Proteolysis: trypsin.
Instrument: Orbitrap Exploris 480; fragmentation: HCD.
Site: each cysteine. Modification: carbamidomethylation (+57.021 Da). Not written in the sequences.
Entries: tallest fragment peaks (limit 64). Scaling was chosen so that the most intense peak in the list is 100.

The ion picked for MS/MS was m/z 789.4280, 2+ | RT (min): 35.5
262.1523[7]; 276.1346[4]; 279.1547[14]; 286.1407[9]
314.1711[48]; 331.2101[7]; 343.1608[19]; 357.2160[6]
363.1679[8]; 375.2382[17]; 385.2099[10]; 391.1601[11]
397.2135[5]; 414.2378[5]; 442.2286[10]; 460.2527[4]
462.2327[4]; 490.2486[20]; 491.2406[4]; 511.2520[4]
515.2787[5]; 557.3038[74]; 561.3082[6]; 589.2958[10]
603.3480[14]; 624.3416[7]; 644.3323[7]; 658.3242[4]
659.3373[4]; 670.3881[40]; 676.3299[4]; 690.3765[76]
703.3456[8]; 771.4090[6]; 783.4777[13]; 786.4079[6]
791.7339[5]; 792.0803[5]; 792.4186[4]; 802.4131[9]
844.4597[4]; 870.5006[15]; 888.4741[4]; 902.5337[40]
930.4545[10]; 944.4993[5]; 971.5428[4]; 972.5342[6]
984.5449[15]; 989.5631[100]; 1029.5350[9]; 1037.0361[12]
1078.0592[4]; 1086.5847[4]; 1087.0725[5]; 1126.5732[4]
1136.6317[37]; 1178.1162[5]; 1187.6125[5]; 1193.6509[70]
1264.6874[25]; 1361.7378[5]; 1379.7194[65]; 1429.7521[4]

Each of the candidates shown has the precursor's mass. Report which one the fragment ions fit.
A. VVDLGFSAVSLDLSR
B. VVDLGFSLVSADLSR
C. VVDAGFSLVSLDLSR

Chosen: C (VVDAGFSLVSLDLSR). Count the b and y ions that match: 8 for A, 6 for B and 16 for C.

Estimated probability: 99%
Peaks accounted for:
y2 262.1523
internal-AGF 276.1346
internal-VDA 286.1407
b3 314.1711
internal-VDAG 343.1608
a4 357.2160
internal-AGFS 363.1679
y3 375.2382
b4 385.2099
internal-DAGF 391.1601
a5 414.2378
b5 442.2286
b6 589.2958
y5 603.3480
y12-NH3^2 624.3416
b7-H2O 658.3242
b7 676.3299
y6 690.3765
b8-H2O 771.4090
b9 888.4741
y8 902.5337
y9-H2O 971.5428
y9-NH3 972.5342
y9 989.5631
y10 1136.6317
y11 1193.6509
y12 1264.6874
y13 1379.7194